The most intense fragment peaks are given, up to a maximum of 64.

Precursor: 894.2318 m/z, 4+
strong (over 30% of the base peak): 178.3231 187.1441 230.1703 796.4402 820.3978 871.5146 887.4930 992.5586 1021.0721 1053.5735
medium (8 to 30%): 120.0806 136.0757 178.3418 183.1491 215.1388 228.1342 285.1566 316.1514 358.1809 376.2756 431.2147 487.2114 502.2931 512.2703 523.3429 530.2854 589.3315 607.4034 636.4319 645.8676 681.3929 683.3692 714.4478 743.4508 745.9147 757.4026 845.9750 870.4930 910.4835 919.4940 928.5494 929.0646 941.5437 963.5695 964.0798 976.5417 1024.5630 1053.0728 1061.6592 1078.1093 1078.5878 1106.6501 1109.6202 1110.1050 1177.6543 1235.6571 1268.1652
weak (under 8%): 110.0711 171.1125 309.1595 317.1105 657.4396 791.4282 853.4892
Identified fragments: 820.3978 y8; 796.4402 y13++; 1021.0721 y18-CH4SO++; 187.1441 a2; 992.5586 y17-CH4SO++; 1053.5735 y18++ iso1; 887.4930 y15-CH4SO++; 230.1703 whole tag; 845.9750 y14++; 1024.5630 y17++; 681.3929 y11++; 1053.0728 y18++; 919.4940 y15++; 215.1388 b2; 745.9147 y12++; 228.1342 GIG internal; 589.3315 y9++; 530.2854 b5; 1109.6202 y19++; 358.1809 PLM[Oxidation] internal; 757.4026 b7; 316.1514 TDV internal; 910.4835 b9-NH3; 645.8676 y10++; 431.2147 b4; 870.4930 b8; 683.3692 y17+++; 512.2703 b5-H2O; 136.0757 imm Y; 1177.6543 y9; 285.1566 NIG internal; 317.1105 GGSD internal
Sequence: TITDVINIGIGGSDLGPLM[Oxidation]VTEALK[TMT6plex]PYSSGGPR
How sure: confident
Elemental formula: C154[13C]4H262N39[15N]O51S
Explained intensity: 58%
Backbone bonds with an ion: 16 of 32
Source protein: Glucose-6-phosphate isomerase (GPI, P06744)
Residues: 148-180
Taxon: Homo sapiens
Observed mass: 3572.898 Da

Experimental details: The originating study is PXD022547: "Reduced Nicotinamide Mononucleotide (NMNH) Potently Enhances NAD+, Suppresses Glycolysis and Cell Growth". The sample material stems from Homo sapiens. The sample: material: cultured cells. Proteins were subjected to digestion with trypsin. MS instrument: Orbitrap Fusion Lumos | fragmentation: HCD.